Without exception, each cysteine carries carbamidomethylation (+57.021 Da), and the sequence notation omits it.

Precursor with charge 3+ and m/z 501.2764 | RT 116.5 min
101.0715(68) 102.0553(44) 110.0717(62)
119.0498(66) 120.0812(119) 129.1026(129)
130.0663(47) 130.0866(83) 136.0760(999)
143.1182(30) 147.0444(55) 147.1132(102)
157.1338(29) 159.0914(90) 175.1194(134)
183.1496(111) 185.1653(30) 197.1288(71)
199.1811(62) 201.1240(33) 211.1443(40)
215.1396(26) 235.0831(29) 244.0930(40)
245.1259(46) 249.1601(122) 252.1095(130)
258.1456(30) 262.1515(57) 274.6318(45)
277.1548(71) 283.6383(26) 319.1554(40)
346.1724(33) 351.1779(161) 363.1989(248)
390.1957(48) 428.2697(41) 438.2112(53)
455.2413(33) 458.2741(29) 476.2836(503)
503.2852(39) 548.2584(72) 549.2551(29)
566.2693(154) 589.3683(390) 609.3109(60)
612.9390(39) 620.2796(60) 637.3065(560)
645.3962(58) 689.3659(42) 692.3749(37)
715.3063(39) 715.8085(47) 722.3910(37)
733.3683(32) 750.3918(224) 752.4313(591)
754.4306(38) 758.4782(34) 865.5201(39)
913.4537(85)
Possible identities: {"NHVSQAIYLLTSR": 0.99}
Modified residues: none; Formula: C66H108N20O20; Share of listed intensity explained: 76%; Bond coverage: 11 of 12; Precursor neutral mass: 1500.807 Da
Peaks accounted for:
101.0715	imm Q
110.0717	imm H
136.0760	imm Y
175.1194	y1
197.1288	int(LT-H2O)
215.1396	int(LT)
235.0831	b2-NH3
245.1259	y2-NH3
249.1601	int(IY-CO)
252.1095	b2
262.1515	y2
274.6318	b5-H2O^2
277.1548	int(IY)
283.6383	b5^2
319.1554	b6^2
346.1724	y3-NH3
351.1779	b3
363.1989	y3
438.2112	b4
458.2741	y4-H2O
476.2836	y4
548.2584	b5-H2O
566.2693	b5
589.3683	y5
609.3109	a6
620.2796	b6-NH3
637.3065	b6
722.3910	a7
733.3683	b7-NH3
750.3918	b7
752.4313	y6
865.5201	y7
913.4537	b8

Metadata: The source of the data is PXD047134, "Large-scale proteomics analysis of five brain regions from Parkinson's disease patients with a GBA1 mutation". The sample was sourced from Homo sapiens. Digested with trypsin. These are HCD spectra acquired on Q Exactive HF.